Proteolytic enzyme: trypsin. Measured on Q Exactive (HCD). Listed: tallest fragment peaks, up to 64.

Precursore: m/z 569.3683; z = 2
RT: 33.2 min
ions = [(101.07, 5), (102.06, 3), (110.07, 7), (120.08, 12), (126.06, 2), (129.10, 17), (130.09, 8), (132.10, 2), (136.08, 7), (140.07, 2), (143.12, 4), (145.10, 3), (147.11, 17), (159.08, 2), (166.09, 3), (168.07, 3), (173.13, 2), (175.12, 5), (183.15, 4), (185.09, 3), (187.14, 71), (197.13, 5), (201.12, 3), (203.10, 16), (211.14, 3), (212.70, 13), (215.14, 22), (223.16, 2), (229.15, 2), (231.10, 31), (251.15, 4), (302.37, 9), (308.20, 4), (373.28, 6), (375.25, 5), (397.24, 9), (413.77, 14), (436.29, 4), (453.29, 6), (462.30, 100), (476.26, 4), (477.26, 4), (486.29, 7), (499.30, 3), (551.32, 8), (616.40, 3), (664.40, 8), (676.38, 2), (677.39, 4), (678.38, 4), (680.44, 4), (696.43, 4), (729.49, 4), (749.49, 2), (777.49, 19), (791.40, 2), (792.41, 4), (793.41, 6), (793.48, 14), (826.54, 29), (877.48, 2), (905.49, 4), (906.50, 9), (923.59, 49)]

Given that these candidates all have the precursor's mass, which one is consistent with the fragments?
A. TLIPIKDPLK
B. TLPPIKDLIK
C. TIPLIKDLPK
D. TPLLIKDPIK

TLPPIKDLIK, labeled B. The b and y ion matches total 4 for A, 9 for B, 6 for C and 3 for D.

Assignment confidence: very strong
Fragment assignments: {"129.10": "y1-H2O", "130.09": "y1-NH3", "147.11": "y1", "183.15": "int(LP-CO)", "187.14": "a2", "197.13": "b2-H2O", "211.14": "int(LP)", "215.14": "b2", "308.20": "int(LPP)", "373.28": "y3", "413.77": "y7++", "436.29": "int(PPIK)", "453.29": "y8-H2O++", "462.30": "y8++", "551.32": "int(PPIKD)", "616.40": "y5", "664.40": "int(PPIKDL)", "680.44": "int(PIKDLI)", "729.49": "y6", "826.54": "y7", "923.59": "y8"}